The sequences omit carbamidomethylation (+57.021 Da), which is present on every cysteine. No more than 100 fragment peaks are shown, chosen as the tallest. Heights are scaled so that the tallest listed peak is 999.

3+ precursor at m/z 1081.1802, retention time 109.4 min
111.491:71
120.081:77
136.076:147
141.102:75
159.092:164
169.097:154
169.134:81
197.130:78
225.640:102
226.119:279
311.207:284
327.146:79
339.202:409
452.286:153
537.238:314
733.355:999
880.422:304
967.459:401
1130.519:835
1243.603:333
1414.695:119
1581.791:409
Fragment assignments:
733.355 y6
1130.519 y9
1581.791 y14
339.202 int. GIPA
967.459 y8
1243.603 y10
537.238 y4
880.422 y7
226.119 int. PAG
159.092 imm(W)
169.097 int. PA
452.286 int. PAGLI
136.076 imm(Y)
169.134 int. PV-CO
327.146 b3-H2O
197.130 int. PV
120.081 imm(F)
141.102 int. PA-CO
Peptide candidates: {"GTWVSMGVYSDGSYGIPAGLIYSFPVTCEK": "60%", "something else": "40%"}
Neutral mass: 3240.519 Da

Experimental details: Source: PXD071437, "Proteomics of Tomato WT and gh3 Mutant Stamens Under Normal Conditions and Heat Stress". Taxonomy: Solanum lycopersicum. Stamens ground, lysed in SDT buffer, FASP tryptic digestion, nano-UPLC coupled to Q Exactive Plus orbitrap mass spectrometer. Sample details: strain: Micro-Tom; material: stamens from 10 mm floral buds. Protein digestion was performed with trypsin.